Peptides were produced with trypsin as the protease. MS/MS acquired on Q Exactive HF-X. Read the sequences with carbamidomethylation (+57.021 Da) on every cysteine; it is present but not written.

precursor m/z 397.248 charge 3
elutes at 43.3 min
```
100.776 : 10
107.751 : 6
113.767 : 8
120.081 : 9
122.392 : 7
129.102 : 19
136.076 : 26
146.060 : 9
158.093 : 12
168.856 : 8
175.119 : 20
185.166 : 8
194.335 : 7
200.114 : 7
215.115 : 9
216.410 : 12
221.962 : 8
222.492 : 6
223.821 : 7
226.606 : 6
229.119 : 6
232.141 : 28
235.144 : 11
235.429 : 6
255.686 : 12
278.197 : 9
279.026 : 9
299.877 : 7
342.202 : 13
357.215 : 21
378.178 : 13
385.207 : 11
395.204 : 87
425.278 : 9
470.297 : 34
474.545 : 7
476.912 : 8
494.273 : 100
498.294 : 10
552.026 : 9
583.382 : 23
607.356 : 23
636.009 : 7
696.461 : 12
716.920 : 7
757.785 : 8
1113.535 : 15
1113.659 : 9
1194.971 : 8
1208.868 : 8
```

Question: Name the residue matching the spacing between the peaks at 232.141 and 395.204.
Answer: The match is tyrosine (Y): gap 163.063, residue mass 163.063.

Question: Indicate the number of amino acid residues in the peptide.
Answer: The peptide has 10 residues.

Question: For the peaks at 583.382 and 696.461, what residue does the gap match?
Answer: It works out to 113.079, which fits leucine or isoleucine (L/I) (residue mass 113.084).

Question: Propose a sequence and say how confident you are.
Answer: IKDLLIVYGR - 98%

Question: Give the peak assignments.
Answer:
Y immonium 136.076
y1-NH3 158.093
y1 175.119
y2-NH3 215.115
int(DL) 229.119
y2 232.141
int(DLL) 342.202
b3 357.215
y3-NH3 378.178
y3 395.204
b4 470.297
y4 494.273
b5 583.382
y5 607.356
b6 696.461

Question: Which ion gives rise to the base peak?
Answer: It is y4 at m/z 494.273: the last 4 residues (VYGR), charge 1+.

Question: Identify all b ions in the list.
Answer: b3, b4, b5 and b6.